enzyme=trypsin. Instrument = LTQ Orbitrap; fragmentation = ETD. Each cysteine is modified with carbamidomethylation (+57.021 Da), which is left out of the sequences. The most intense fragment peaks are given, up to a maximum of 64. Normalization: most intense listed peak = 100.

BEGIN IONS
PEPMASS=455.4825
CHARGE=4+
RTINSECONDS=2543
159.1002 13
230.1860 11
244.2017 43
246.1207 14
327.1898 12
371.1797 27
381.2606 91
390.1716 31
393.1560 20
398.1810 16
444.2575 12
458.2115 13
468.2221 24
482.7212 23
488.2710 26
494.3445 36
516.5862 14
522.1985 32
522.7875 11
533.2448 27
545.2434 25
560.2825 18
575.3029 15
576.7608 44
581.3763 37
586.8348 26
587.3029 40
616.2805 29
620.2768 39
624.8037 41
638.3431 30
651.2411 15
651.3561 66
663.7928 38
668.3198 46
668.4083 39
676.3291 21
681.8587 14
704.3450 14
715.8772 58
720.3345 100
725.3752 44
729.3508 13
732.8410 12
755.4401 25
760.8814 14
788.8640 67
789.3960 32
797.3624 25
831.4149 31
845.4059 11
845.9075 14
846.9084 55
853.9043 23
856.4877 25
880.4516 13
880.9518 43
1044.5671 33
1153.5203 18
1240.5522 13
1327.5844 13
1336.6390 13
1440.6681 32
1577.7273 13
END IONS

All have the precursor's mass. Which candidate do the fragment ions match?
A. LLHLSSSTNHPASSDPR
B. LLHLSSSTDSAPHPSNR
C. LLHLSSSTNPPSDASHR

Option A.

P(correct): 99%
Peak labels: 720.33 -> z14++, 381.26 -> c3, 788.86 -> z15++, 576.76 -> z11++, 725.38 -> c14++, 244.20 -> c2, 620.28 -> z12++, 668.41 -> c6, 663.79 -> z13++, 581.38 -> c5, 494.34 -> c4, 1440.67 -> z14+H, 831.41 -> c16++, 638.34 -> c12++, 616.28 -> z6, 533.24 -> z10++, 371.18 -> z3, 856.49 -> c8, 545.24 -> z5, 755.44 -> c7, 482.72 -> z9++, 1153.52 -> z11+H, 845.91 -> z16++ isotope, 681.86 -> c13++, 1577.73 -> z15+H, 1240.55 -> z12+H, 1327.58 -> z13+H, 159.10 -> z1, 458.21 -> z4, 729.35 -> y7, 845.41 -> z16++